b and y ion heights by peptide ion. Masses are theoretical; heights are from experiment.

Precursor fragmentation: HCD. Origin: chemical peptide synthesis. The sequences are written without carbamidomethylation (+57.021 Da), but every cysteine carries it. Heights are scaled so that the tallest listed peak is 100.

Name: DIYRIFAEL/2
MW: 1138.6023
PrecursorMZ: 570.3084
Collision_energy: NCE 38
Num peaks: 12
132.102 100 y1
229.118 17 b2
261.145 4 y2
274.645 4 b4++
392.182 4 b3
548.283 93 b4
661.367 48 b5
748.435 13 y6
808.435 70 b6
879.472 83 b7
911.499 85 y7
1008.515 61 b8

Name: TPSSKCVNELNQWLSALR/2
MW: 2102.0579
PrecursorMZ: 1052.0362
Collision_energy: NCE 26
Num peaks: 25
175.119 36 y1
199.108 10 b2
288.203 13 y2
373.172 9 b4
446.272 55 y4
501.267 53 b5
559.356 26 y5
661.297 13 b6
745.436 26 y6
760.366 40 b7
865.954 37 y14++
873.494 12 y7
874.409 8 b8
909.470 49 y15++
952.986 100 y16++
987.537 48 y8
1001.512 49 y17++
1003.451 33 b9
1100.621 44 y9
1116.535 16 b10
1229.664 28 y10
1343.707 51 y11
1442.775 16 y12
1602.806 42 y13
1657.800 14 b14

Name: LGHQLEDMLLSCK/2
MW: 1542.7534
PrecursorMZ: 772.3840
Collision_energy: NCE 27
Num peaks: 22
147.113 13 y1
307.143 10 y2
308.172 26 b3
394.175 29 y3
436.230 23 b4
507.260 11 y4
549.314 14 b5
618.802 1 y10++
620.344 4 y5
678.357 10 b6
687.331 100 y11++
715.842 21 y12++
751.384 12 y6
793.384 7 b7
866.411 11 y7
924.424 8 b8
995.454 21 y8
1037.508 12 b9
1108.538 34 y9
1150.593 11 b10
1236.596 26 y10
1237.625 13 b11

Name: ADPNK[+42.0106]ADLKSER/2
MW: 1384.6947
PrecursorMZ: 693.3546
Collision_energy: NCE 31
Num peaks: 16
175.119 4 y1
187.071 2 b2
391.194 6 y3
494.775 3 y8++
519.289 4 y4
551.796 8 y9++
568.273 5 b5
600.323 100 y10++
632.373 8 y5
639.310 2 b6
657.836 4 y11++
747.400 8 y6
818.437 17 y7
988.542 10 y8
1102.585 6 y9
1199.638 4 y10

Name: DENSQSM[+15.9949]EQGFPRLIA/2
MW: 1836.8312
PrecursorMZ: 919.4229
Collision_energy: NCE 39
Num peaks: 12
203.139 2 y2
245.077 48 b2
359.120 18 b3
446.152 17 b4
472.324 6 y4
569.377 100 y5
589.305 26 y10++
716.445 12 y6
773.467 46 y7
901.525 28 y8
1030.568 21 y9
1264.635 4 y11

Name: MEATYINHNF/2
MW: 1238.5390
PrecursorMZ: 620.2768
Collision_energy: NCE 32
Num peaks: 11
166.086 71 y1
261.090 100 b2
280.129 8 y2
332.127 33 b3
417.188 42 y3
531.231 47 y4
644.315 28 y5
807.378 24 y6
908.426 24 y7
979.463 40 y8
1108.506 13 y9

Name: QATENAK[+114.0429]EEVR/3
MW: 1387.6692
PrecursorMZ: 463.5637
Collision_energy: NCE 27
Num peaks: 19
175.119 12 y1
200.103 4 b2
274.187 24 y2
387.709 23 y5++
403.230 29 y3
423.227 20 y6++
429.209 1 b7++
430.193 1 b4
480.249 14 y7++
532.273 100 y4
544.236 4 b5
544.770 6 y8++
595.294 14 y9++
615.273 7 b6
630.813 6 y10++
774.410 14 y5
845.448 5 y6
959.490 6 y7
1088.533 1 y8

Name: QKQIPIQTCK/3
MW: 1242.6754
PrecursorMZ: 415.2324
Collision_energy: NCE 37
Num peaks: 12
147.113 40 y1
257.161 23 b2
298.182 3 b5++
307.143 100 y2
373.697 7 y6++
385.219 59 b3
408.191 83 y3
498.303 18 b4
536.250 44 y4
595.356 9 b5
649.334 30 y5
746.387 22 y6

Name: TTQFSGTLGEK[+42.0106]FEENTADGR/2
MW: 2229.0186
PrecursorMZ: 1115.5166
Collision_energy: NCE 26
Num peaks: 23
232.140 23 y2
331.161 9 b3
347.167 17 y3
418.204 14 y4
478.230 15 b4
519.252 6 y5
565.262 5 b5
622.283 6 b6
633.295 22 y6
762.338 24 y7
876.905 7 y16++
891.380 29 y8
950.440 5 y17++
1014.469 8 y18++
1022.479 6 b10
1038.449 48 y9
1208.554 41 y10
1337.597 15 y11
1394.618 100 y12
1507.702 37 y13
1608.750 8 y14
1665.771 20 y15
1752.803 27 y16